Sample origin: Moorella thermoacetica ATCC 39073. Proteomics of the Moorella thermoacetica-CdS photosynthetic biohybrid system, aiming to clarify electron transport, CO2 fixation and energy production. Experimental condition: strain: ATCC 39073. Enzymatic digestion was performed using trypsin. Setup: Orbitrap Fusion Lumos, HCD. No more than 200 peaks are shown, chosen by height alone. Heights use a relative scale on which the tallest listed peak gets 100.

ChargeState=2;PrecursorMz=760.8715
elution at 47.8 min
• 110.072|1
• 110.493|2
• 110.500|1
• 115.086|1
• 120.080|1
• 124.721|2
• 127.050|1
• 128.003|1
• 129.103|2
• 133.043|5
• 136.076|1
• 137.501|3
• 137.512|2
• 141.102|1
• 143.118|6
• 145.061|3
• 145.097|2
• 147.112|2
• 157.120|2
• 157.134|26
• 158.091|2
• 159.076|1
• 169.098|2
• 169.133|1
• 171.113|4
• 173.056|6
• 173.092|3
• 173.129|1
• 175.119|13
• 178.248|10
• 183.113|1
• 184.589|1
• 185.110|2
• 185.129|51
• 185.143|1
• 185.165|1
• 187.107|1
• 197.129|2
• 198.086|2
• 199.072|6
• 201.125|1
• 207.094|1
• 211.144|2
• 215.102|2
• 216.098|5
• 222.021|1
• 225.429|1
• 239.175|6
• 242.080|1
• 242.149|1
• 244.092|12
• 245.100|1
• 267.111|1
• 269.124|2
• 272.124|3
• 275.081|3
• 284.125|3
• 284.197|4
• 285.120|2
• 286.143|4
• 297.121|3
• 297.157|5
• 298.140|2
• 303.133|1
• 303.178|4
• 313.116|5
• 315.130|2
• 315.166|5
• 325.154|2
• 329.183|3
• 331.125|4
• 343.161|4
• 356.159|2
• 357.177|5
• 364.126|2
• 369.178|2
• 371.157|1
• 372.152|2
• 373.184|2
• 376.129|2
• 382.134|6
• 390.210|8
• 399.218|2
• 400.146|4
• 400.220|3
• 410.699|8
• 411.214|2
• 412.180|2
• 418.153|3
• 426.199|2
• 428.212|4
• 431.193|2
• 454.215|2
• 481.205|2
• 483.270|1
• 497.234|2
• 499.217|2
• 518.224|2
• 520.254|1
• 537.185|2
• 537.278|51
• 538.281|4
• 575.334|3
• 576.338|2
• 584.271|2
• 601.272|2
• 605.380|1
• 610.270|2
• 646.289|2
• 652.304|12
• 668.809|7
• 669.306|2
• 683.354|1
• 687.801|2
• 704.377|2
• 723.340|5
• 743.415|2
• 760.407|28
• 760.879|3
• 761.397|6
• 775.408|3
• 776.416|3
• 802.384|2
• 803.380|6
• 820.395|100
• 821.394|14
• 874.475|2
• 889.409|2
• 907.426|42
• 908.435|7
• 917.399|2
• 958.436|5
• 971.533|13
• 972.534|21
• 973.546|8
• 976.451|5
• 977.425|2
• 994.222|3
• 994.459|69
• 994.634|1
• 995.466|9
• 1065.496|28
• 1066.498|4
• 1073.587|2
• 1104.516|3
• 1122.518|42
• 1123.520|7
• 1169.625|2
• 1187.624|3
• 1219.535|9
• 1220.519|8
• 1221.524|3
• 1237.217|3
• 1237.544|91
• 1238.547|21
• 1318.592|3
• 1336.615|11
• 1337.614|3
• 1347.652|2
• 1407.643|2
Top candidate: LAVN(+0.98)GASSPADFSQR
Match probability: 0.99
Monoisotopic mass: 1519.7267 Da; Backbone bonds with an ion: 14 of 14; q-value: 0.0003; Protein match: SLH domain-containing protein (Moth_2341, Q2RG12); Protein positions: 294-308; Organism: Moorella thermoacetica; Neutral mass: 1519.728 Da
Peak assignments:
- 175.119: y1
- 303.178: y2
- 390.210: y3
- 537.278: y4
- 652.304: y5
- 723.340: y6
- 820.395: y7
- 410.699: y7 2+
- 907.426: y8
- 454.215: y8 2+
- 994.459: y9
- 1065.496: y10
- 1122.518: y11
- 1237.544: y12
- 1336.615: y13
- 668.809: y13 2+
- 1407.643: y14
- 185.129: b2
- 284.197: b3
- 158.091: y1-NH3
- 373.184: y3-NH3
- 520.254: y4-NH3
- 802.384: y7-H2O
- 889.409: y8-H2O
- 976.451: y9-H2O
- 977.425: y9-NH3
- 1104.516: y11-H2O
- 1219.535: y12-H2O
- 1220.519: y12-NH3
- 610.270: y12-H2O 2+
- 1318.592: y13-H2O
- 157.134: a2
- 141.102: internal PA-CO
- 143.118: internal AV-CO
- 145.061: internal N(+0.98)G-CO
- 159.076: internal AS
- 169.098: internal PA
- 171.113: internal AV
- 173.056: internal N(+0.98)G
- 187.107: internal VN(+0.98)-CO
- 198.086: internal SQ-H2O
- 215.102: internal VN(+0.98)
- 216.098: internal SQ
- 244.092: internal N(+0.98)GA
- 272.124: internal VN(+0.98)G
- 284.125: internal PAD
- 331.125: internal N(+0.98)GAS
- 343.161: internal AVN(+0.98)G
- 371.157: internal SPAD
- 431.193: internal PADF
- 518.224: internal PADFS
- 120.080: imm. F
- 538.281: y4 isotope
- 669.306: y13 2+ isotope
- 821.394: y7 isotope
- 908.435: y8 isotope
- 995.466: y9 isotope
- 1066.498: y10 isotope
- 1123.520: y11 isotope
- 1221.524: y12-NH3 isotope
- 1238.547: y12 isotope
- 1337.614: y13 isotope